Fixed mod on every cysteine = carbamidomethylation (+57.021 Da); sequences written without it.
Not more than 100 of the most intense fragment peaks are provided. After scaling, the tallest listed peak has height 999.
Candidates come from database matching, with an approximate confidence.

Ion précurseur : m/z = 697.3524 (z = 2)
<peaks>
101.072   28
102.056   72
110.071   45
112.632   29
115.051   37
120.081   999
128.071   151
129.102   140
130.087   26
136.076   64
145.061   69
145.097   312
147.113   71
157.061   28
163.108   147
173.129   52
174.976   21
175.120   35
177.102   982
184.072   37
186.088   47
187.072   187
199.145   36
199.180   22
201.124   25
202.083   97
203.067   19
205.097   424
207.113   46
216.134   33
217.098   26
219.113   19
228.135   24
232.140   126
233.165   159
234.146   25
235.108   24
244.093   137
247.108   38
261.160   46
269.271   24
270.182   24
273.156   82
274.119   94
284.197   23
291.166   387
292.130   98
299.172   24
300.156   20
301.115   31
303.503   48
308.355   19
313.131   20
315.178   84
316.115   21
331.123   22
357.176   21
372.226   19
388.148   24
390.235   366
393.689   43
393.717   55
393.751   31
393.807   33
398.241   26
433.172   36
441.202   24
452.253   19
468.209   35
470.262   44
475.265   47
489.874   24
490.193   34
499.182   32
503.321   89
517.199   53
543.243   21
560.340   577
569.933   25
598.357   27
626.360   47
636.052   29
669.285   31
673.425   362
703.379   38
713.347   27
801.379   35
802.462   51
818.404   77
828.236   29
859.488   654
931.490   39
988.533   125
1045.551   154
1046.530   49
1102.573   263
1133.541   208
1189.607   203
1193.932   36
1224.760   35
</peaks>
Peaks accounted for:
120.08 immonium F
175.12 y1
232.14 y2
233.17 a2
261.16 b2
475.27 y4
703.38 y6
801.38 y7-NH3
818.40 y7
931.49 y8
1046.53 y9
1133.54 y10
Potential peptides:
#1 LFSDLDIDKDGR 99%
Elemental formula: C60H96N16O22
Calculated monoisotopic mass: 1392.6885 Da
From protein: Mitochondrial carrier protein-related (G4VEN7)
Species: Schistosoma mansoni
Observed mass: 1392.690 Da
Stretches of unproven order: L1-F2, I7-D8, K9-D10

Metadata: Source species: Schistosoma mansoni. Recorded for this sample: material: esophageal fragment; time: adult, 45 days after mouse infection. Protease used: trypsin.